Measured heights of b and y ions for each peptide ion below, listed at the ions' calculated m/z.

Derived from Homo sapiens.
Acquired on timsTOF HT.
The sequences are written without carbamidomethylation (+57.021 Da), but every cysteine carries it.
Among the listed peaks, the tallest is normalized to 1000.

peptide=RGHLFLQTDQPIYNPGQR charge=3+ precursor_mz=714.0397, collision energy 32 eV
351.1888 | 333 (b3)
362.7163 | 584 (b6(2+))
426.7456 | 265 (b7(2+))
457.2518 | 297 (y4)
464.2728 | 256 (b4)
472.7511 | 1000 (y8(2+))
477.2694 | 406 (b8(2+))
534.7829 | 247 (b9(2+))
571.2947 | 251 (y5)
598.8122 | 973 (b10(2+))
611.3412 | 320 (b5)
647.3386 | 365 (b11(2+))
724.4253 | 384 (b6)
734.3580 | 269 (y6)
842.4337 | 292 (b14(2+))
847.4421 | 160 (y7)
852.4839 | 201 (b7)
944.4948 | 297 (y8)
1068.5585 | 283 (b9)
1072.5535 | 160 (y9)
1196.6171 | 132 (b10)
1288.6281 | 219 (y11)

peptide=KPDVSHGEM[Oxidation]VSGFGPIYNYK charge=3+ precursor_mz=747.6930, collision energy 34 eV
310.1761 | 699 (y2)
332.6743 | 1000 (b6(2+))
341.1819 | 708 (b3)
361.1850 | 354 (b7(2+))
399.2133 | 682 (y6(2+))
424.2191 | 372 (y3)
425.7063 | 982 (b8(2+))
440.2504 | 327 (b4)
499.2240 | 699 (b9(2+))
527.2824 | 460 (b5)
548.7582 | 699 (b10(2+))
573.2849 | 513 (y10(2+))
587.2824 | 637 (y4)
592.2742 | 575 (b11(2+))
620.7850 | 664 (b12(2+))
664.3413 | 796 (b6)
694.3192 | 442 (b13(2+))
700.3665 | 655 (y5)
721.3628 | 522 (b7)
722.8299 | 611 (b14(2+))
771.3563 | 416 (b15(2+))
797.4192 | 442 (y6)
827.8983 | 664 (b16(2+))
850.4053 | 336 (b8)
854.4407 | 442 (y7)
909.4300 | 540 (b17(2+))
950.9485 | 611 (y17(2+))
966.4515 | 478 (b18(2+))
997.4407 | 504 (b9)
1001.5091 | 274 (y8)
1008.4620 | 381 (y18(2+))
1056.9884 | 513 (y19(2+))
1058.5305 | 389 (y9)
1096.5092 | 283 (b10)
1145.5626 | 584 (y10)
1183.5413 | 425 (b11)
1244.6310 | 274 (y11)

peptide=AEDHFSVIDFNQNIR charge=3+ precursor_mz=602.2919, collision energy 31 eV
288.2030 | 128 (y2)
316.1139 | 96 (b3)
322.6774 | 128 (y5(2+))
396.2116 | 138 (y6(2+))
402.2459 | 658 (y3)
450.2165 | 181 (b8(2+))
453.1729 | 293 (b4)
453.7250 | 149 (y7(2+))
507.7300 | 287 (b9(2+))
510.2671 | 275 (y8(2+))
530.3045 | 684 (y4)
581.2642 | 197 (b10(2+))
600.2413 | 509 (b5)
603.3173 | 250 (y10(2+))
638.2856 | 76 (b11(2+))
644.3475 | 1000 (y5)
687.2733 | 527 (b6)
702.3149 | 89 (b12(2+))
759.3364 | 128 (b13(2+))
786.3417 | 684 (b7)
791.4158 | 399 (y6)
802.8944 | 92 (y13(2+))
867.4157 | 167 (y14(2+))
899.4258 | 209 (b8)
906.4428 | 399 (y7)
1014.4527 | 420 (b9)
1019.5269 | 89 (y8)
1161.5211 | 163 (b10)
1275.5641 | 71 (b11)
1403.6227 | 69 (b12)

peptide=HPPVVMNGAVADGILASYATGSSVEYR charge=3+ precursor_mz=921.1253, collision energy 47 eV
338.1823 | 146 (y2)
416.7104 | 497 (b8(2+))
452.2289 | 1000 (b9(2+))
467.2249 | 211 (y3)
501.7631 | 476 (b10(2+))
530.3085 | 173 (b5)
537.2817 | 476 (b11(2+))
566.2933 | 303 (y4)
594.7952 | 205 (b12(2+))
623.3058 | 870 (b13(2+))
653.3253 | 600 (y5)
661.3490 | 579 (b6)
679.8479 | 335 (b14(2+))
702.3437 | 270 (y13(2+))
736.3900 | 362 (b15(2+))
740.3574 | 222 (y6)
758.8857 | 454 (y14(2+))
771.9085 | 308 (b16(2+))
775.3920 | 492 (b7)
797.3788 | 260 (y7)
815.4245 | 286 (b17(2+))
832.4134 | 243 (b8)
880.4285 | 222 (y17(2+))
898.4265 | 768 (y8)
903.4506 | 875 (b9)
969.4636 | 368 (y9)
1002.5189 | 703 (b10)
1055.0253 | 292 (b22(2+))
1073.5560 | 362 (b11)
1132.5270 | 200 (y10)
1188.5830 | 265 (b12)
1219.5590 | 508 (y11)
1245.6045 | 303 (b13)
1290.5961 | 249 (y12)
1358.6885 | 173 (b14)
1403.6802 | 470 (y13)

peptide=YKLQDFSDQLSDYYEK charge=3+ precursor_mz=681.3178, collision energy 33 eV
276.1554 | 176 (y2)
292.1656 | 176 (b2)
402.6742 | 141 (y6(2+))
405.2496 | 133 (b3)
439.2187 | 172 (y3)
441.7214 | 133 (b7(2+))
459.2162 | 184 (y7(2+))
499.2349 | 158 (b8(2+))
523.2455 | 146 (y8(2+))
533.3082 | 236 (b4)
563.2642 | 117 (b9(2+))
580.7590 | 127 (y9(2+))
602.2820 | 443 (y4)
619.8062 | 195 (b10(2+))
624.2750 | 102 (y10(2+))
648.3351 | 137 (b5)
663.3223 | 74 (b11(2+))
717.3090 | 90 (y5)
795.4036 | 57 (b6)
802.3674 | 141 (b13(2+))
804.3410 | 1000 (y6)
875.8940 | 135 (y14(2+))
882.4356 | 102 (b7)
917.4251 | 683 (y7)
939.9415 | 172 (y15(2+))
997.4625 | 356 (b8)
1045.4836 | 162 (y8)
1125.5211 | 309 (b9)
1160.5106 | 256 (y9)
1238.6052 | 158 (b10)
1247.5426 | 127 (y10)
1325.6372 | 111 (b11)
1394.6111 | 72 (y11)
1440.6642 | 80 (b12)

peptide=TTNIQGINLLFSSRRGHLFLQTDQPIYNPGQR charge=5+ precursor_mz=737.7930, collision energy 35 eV
317.1456 | 418 (b3)
360.1990 | 277 (y3)
430.2296 | 458 (b4)
457.2518 | 203 (y4)
571.2947 | 271 (y5)
734.3580 | 1000 (y6)
847.4421 | 220 (y7)
944.4948 | 345 (y8)
1072.5535 | 339 (y9)
1078.5898 | 237 (b19(2+))
1135.1318 | 486 (b20(2+))
1148.6066 | 412 (y19(2+))

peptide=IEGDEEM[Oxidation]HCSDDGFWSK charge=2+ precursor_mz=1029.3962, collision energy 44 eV
420.2242 | 1000 (y3)
567.2925 | 562 (y4)
624.3140 | 781 (y5)
820.3029 | 906 (b7)
957.3618 | 516 (b8)
1101.4305 | 797 (y9)
1117.3925 | 594 (b9)
1238.4895 | 781 (y10)
1319.4514 | 422 (b11)

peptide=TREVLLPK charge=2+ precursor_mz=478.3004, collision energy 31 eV
244.1656 | 184 (y2)
258.1561 | 259 (b2)
357.2496 | 212 (y3)
387.1987 | 187 (b3)
486.2671 | 352 (b4)
599.3511 | 1000 (b5)
698.4447 | 98 (y6)
712.4352 | 210 (b6)

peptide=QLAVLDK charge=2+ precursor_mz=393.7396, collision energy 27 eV
242.1499 | 283 (b2)
262.1397 | 703 (y2)
313.1870 | 354 (b3)
375.2238 | 1000 (y3)
412.2554 | 203 (b4)
474.2922 | 434 (y4)
525.3395 | 236 (b5)
545.3293 | 953 (y5)
640.3665 | 175 (b6)
658.4134 | 462 (y6)

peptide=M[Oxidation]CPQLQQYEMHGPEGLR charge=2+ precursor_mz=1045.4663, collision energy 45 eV
533.1847 | 875 (b4)
628.3413 | 812 (y6)
765.4002 | 1000 (y7)
896.4407 | 781 (y8)
902.3859 | 422 (b7)
1188.5466 | 719 (y10)

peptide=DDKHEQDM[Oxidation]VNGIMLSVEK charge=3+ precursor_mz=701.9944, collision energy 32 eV
375.2238 | 740 (y3)
377.1617 | 1000 (b6(2+))
434.6752 | 397 (b7(2+))
462.2558 | 609 (y4)
495.7681 | 575 (y9(2+))
496.2150 | 452 (b4)
508.1929 | 685 (b8(2+))
557.7271 | 411 (b9(2+))
575.3399 | 404 (y5)
614.7486 | 404 (b10(2+))
618.8199 | 596 (y11(2+))
625.2576 | 384 (b5)
643.2593 | 658 (b11(2+))
699.8013 | 630 (b12(2+))
706.3804 | 829 (y6)
753.3162 | 343 (b6)
765.3216 | 747 (b13(2+))
819.4645 | 301 (y7)
865.3796 | 500 (b15(2+))
868.3431 | 247 (b7)
873.4135 | 267 (y15(2+))
876.4859 | 315 (y8)
914.9138 | 308 (b16(2+))
979.4351 | 274 (b17(2+))
990.5289 | 370 (y9)
1015.3785 | 233 (b8)
1089.5973 | 253 (y10)
1228.4899 | 315 (b10)
1285.5114 | 370 (b11)

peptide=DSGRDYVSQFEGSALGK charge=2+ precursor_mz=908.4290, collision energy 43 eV
204.1343 | 219 (y2)
317.2183 | 944 (y3)
388.2554 | 622 (y4)
416.1888 | 181 (b4)
475.2875 | 589 (y5)
531.2158 | 711 (b5)
532.3090 | 1000 (y6)
661.3515 | 528 (y7)
694.2791 | 292 (b6)
793.3475 | 1000 (b7)
808.4199 | 144 (y8)
880.3795 | 164 (b8)
936.4785 | 156 (y9)
1008.4381 | 664 (b9)
1023.5106 | 664 (y10)
1122.5790 | 214 (y11)
1155.5065 | 283 (b10)
1284.5491 | 469 (b11)
1285.6423 | 92 (y12)
1341.5706 | 158 (b12)
1400.6692 | 103 (y13)
1428.6027 | 75 (b13)
1499.6398 | 203 (b14)
1556.7704 | 97 (y14)
1612.7238 | 139 (b15)
1613.7919 | 111 (y15)
1669.7452 | 342 (b16)

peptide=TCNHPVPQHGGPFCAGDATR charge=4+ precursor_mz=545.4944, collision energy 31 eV
262.0856 | 1000 (b2)
276.1666 | 290 (y2)
347.2037 | 398 (y3)
376.1285 | 406 (b3)
462.2307 | 333 (y4)
513.1874 | 225 (b4)
519.2521 | 783 (y5)
590.2892 | 543 (y6)
593.2645 | 594 (b11(2+))
641.7909 | 797 (b12(2+))
709.3086 | 471 (b6)
715.3251 | 536 (b13(2+))
750.3199 | 370 (y7)

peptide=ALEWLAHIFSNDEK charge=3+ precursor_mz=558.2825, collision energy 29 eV
391.1823 | 378 (y3)
530.7565 | 496 (y9(2+))
587.2986 | 394 (y10(2+))
592.2573 | 725 (y5)
680.3382 | 1000 (y11(2+))
739.3257 | 291 (y6)
744.8595 | 536 (y12(2+))
801.4016 | 662 (y13(2+))
852.4098 | 488 (y7)
989.4687 | 386 (y8)
1060.5059 | 323 (y9)